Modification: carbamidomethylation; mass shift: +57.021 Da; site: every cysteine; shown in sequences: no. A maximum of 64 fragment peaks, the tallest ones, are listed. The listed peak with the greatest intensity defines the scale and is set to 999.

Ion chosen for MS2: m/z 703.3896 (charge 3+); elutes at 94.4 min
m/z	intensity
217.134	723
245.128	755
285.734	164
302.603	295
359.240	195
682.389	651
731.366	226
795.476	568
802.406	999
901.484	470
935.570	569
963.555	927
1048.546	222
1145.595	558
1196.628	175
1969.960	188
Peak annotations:
- 359.24: y3
- 731.37: y6
- 802.41: y7
- 901.48: y8
- 1048.55: y9
- 1145.60: y10
- 682.39: b6
- 795.48: b7
- 963.56: b9
- 935.57: a9
- 217.13: int. PF-CO
- 245.13: int. PF
Peptide candidates:
1. LSRPLDLPAPFVAEQDLAR, 90%
Precursor mass error: +2.1 ppm
Bond coverage: 8 of 18
Measured neutral mass: 2107.147 Da

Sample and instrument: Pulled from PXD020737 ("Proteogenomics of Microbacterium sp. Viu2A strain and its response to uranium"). Sample organism: Microbacterium sp. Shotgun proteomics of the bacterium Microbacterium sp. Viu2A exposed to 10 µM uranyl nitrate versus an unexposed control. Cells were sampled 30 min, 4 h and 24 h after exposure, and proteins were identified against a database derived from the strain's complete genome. Recorded for this sample: strain: Viu2A. The digestion used trypsin. Note that the instrument was Q Exactive HF.